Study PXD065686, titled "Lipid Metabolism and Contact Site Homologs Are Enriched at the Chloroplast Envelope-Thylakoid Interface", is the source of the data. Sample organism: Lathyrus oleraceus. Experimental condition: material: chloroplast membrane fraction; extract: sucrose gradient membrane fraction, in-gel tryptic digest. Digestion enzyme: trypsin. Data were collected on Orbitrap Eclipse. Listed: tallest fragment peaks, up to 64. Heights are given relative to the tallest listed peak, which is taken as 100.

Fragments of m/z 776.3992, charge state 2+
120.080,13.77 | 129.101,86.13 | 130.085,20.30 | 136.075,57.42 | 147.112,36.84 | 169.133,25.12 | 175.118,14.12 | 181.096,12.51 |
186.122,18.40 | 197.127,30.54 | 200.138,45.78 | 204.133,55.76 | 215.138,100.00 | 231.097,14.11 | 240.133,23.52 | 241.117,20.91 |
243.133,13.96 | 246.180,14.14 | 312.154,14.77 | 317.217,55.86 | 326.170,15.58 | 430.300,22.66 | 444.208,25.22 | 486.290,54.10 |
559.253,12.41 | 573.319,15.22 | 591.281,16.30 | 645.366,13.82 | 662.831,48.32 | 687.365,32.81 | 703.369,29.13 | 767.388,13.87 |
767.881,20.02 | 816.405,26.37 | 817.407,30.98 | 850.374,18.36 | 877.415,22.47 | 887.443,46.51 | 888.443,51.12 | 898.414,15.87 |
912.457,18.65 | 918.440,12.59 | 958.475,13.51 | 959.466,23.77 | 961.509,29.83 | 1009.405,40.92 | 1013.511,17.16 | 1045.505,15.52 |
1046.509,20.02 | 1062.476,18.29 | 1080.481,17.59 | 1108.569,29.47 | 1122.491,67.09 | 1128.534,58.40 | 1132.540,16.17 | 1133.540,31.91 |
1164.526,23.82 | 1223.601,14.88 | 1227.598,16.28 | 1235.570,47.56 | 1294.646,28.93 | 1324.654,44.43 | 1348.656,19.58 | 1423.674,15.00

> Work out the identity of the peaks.
y1	147.112
y2	204.133
y3	317.217
y4	430.300
y9	961.509
y10	1108.569
y11	1223.601
y12	1294.646
y13	1423.674
b4	444.208
b5	591.281
b9	1009.405
b10	1122.491
b11	1235.570
b12	1348.656
y1-H2O	129.101
y1-NH3	130.085
y2-H2O	186.122
b2-H2O	240.133
b2-NH3	241.117
b3-NH3	312.154
parent-H2O(2+)	767.388
parent-NH3(2+)	767.881
F immonium	120.080

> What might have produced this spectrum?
{"KEADFSTDDIILGK": "very strong, 99%"}